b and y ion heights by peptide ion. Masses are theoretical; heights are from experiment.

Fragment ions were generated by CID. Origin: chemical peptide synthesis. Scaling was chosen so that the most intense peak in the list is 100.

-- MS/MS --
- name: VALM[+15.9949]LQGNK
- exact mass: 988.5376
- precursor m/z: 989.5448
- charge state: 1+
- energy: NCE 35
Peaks
284.197; 2 "b3"
318.177; 15 "y3"
431.232; 30 "b4"
446.236; 61 "y4"
544.316; 43 "b5"
559.320; 100 "y5"
672.375; 71 "b6"
706.355; 45 "y6"
729.396; 23 "b7"
819.439; 62 "y7"
843.439; 48 "b8"
890.476; 33 "y8"

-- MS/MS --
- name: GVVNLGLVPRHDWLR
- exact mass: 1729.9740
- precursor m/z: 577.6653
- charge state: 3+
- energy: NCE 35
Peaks
256.166; 5 "b3"
370.208; 2 "b4"
474.282; 4 "y3"
483.293; 18 "b5"
490.265; 32 "y7++"
503.314; 1 "b10++"
540.314; 29 "b6"
571.843; 7 "b11++"
596.341; 17 "y9++"
624.852; 86 "y10++"
629.357; 2 "b12++"
653.398; 4 "b7"
681.394; 39 "y11++"
738.415; 100 "y12++"
752.466; 8 "b8"
778.938; 1 "b14++"
787.949; 100 "y13++"

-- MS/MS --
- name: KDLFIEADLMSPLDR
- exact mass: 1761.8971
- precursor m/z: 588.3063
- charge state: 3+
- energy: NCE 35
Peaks
175.119; 9 "y1"
244.129; 2 "b2"
250.645; 18 "y4++"
252.644; 1 "b4++"
290.146; 4 "y2"
294.161; 31 "y5++"
357.213; 4 "b3"
359.681; 16 "y6++"
373.708; 3 "b6++"
403.230; 10 "y3"
409.226; 5 "b7++"
416.223; 8 "y7++"
466.740; 14 "b8++"
473.737; 5 "y8++"
500.283; 71 "y4"
504.282; 14 "b4"
509.255; 30 "y9++"
523.282; 100 "b9++"
573.777; 21 "y10++"
617.366; 17 "b5"
630.319; 2 "y11++"
632.318; 81 "b11++"
680.844; 3 "b12++"
703.853; 4 "y12++"
718.355; 70 "y6"
737.387; 3 "b13++"
746.408; 10 "b6"
760.395; 8 "y13++"
794.900; 8 "b14++"
817.445; 10 "b7"
831.439; 5 "y7"
932.472; 35 "b8"
946.466; 2 "y8"
1017.503; 1 "y9"
1045.556; 32 "b9"
1176.597; 16 "b10"
1263.629; 3 "b11"

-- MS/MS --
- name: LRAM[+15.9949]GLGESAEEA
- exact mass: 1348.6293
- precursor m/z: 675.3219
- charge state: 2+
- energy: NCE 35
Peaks
219.098; 4 "y2"
270.192; 5 "b2"
329.689; 8 "b6++"
341.230; 2 "b3"
348.140; 4 "y3"
419.177; 3 "y4"
466.237; 1 "b9++"
488.265; 11 "b4"
501.755; 4 "b10++"
506.209; 10 "y5"
545.286; 4 "b5"
566.277; 39 "b11++"
618.780; 2 "y12++"
630.798; 100 "b12++"
635.252; 4 "y6"
658.370; 34 "b6"
692.273; 11 "y7"
715.392; 5 "b7"
805.357; 2 "y8"
844.435; 32 "b8"
862.379; 9 "y9"
931.467; 12 "b9"
1002.504; 29 "b10"
1009.414; 1 "y10"
1080.451; 9 "y11"
1131.546; 42 "b11"

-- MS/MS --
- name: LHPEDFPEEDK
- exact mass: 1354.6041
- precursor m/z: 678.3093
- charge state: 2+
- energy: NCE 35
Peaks
251.150; 26 "b2"
553.238; 5 "y9++"
592.273; 4 "b5"
617.278; 2 "y5"
621.767; 4 "y10++"
739.341; 1 "b6"
764.346; 6 "y6"
879.373; 1 "y7"
1094.479; 1 "b9"
1105.468; 100 "y9"
1209.506; 1 "b10"

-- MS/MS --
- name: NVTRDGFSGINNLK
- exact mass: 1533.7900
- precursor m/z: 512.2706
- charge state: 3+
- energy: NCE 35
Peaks
187.624; 1 "y3++"
214.119; 9 "b2"
329.698; 1 "y6++"
373.214; 14 "y7++"
374.240; 2 "y3"
395.696; 2 "b7++"
439.212; 6 "b8++"
446.748; 2 "y8++"
467.723; 3 "b9++"
488.283; 8 "y4"
524.265; 2 "b10++"
601.367; 4 "y5"
610.823; 1 "y11++"
638.307; 1 "b12++"
643.316; 2 "b6"
658.388; 11 "y6"
661.347; 100 "y12++"
694.849; 1 "b13++"
710.881; 4 "y13++"
745.420; 8 "y7"
790.384; 5 "b7"
877.416; 1 "b8"

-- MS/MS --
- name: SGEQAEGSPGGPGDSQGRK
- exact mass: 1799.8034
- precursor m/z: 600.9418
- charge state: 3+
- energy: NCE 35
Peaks
274.103; 10 "b3"
288.167; 2 "y5++"
345.680; 2 "y6++"
402.162; 12 "b4"
422.717; 3 "y8++"
451.228; 3 "y9++"
473.199; 16 "b5"
479.739; 2 "y10++"
528.265; 37 "y11++"
571.781; 12 "y12++"
575.326; 9 "y5"
659.263; 2 "b7"
664.813; 85 "y14++"
700.332; 100 "y15++"
746.295; 4 "b8"
747.374; 1 "y7"
764.361; 35 "y16++"
828.882; 3 "y17++"
844.427; 2 "y8"
857.393; 1 "y18++"
901.449; 2 "y9"

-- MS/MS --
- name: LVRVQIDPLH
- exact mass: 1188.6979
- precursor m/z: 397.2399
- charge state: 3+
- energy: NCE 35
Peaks
156.077; 9 "y1"
183.610; 12 "y3++"
185.134; 32 "b3++"
213.160; 15 "b2"
234.668; 3 "b4++"
241.124; 5 "y4++"
269.161; 5 "y2"
297.666; 6 "y5++"
298.698; 28 "b5++"
355.240; 23 "b6++"
361.695; 11 "y6++"
366.214; 35 "y3"
369.261; 85 "b3"
411.229; 3 "y7++"
412.753; 26 "b7++"
461.279; 6 "b8++"
468.329; 5 "b4"
481.241; 37 "y4"
489.280; 100 "y8++"
517.821; 3 "b9++"
538.814; 80 "y9++"
594.325; 20 "y5"
596.388; 26 "b5"
709.472; 3 "b6"

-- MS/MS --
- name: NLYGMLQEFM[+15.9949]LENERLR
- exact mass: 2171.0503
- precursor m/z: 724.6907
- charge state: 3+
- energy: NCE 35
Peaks
228.134; 3 "b2"
391.198; 6 "b3"
579.260; 2 "b5"
612.314; 2 "y9++"
676.835; 2 "y10++"
687.390; 1 "y5"
692.344; 1 "b6"
740.864; 4 "y11++"
797.406; 8 "y12++"
862.927; 4 "y13++"
891.437; 40 "y14++"
972.969; 100 "y15++"